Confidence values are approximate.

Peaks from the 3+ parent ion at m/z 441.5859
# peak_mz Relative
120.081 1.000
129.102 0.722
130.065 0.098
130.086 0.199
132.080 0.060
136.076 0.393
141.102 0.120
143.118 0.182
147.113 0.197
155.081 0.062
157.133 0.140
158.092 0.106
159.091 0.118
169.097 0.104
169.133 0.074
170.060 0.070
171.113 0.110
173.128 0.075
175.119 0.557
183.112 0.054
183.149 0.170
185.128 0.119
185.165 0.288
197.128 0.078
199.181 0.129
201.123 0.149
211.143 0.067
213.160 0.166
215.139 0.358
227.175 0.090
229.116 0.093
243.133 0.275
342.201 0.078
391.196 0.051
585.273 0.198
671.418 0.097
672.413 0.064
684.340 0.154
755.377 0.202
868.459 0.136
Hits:
1. LEVILAVGHTDR: 0.99
Chemical formula: C58H99N17O18 | Calculated mass: 1321.7354 Da | Error: +0.4 ppm | Intensity explained: 29% | Neutral mass: 1321.736 Da | Order taken from the database: L1-E2, G8-H9, T10-D11
Peaks accounted for:
* 175.119 = y(1)
* 215.139 = a(2)
* 243.133 = b(2)
* 755.377 = y(7)
* 585.273 = y(5)
* 684.340 = y(6)
* 868.459 = y(8)
* 158.092 = y(1)-NH3
* 342.201 = b(3)
* 391.196 = y(3)

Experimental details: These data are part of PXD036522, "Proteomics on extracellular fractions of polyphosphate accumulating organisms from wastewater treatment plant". Sample details: organism: polyphosphate accumulating organism enrichment (Ca. Accumulibacter, Dechloromonas); material: extracellular polymeric substances of enrichment biomass; treatment: 13C-acetate labelling; medium: mineral medium with acetate and yeast extract; setting: anaerobic-aerobic sequencing batch reactor, end of aerobic phase; extract: alkaline EPS extraction (0.1 M NaOH, 80 °C). The digestion used trypsin. Acquired on Q Exactive with HCD.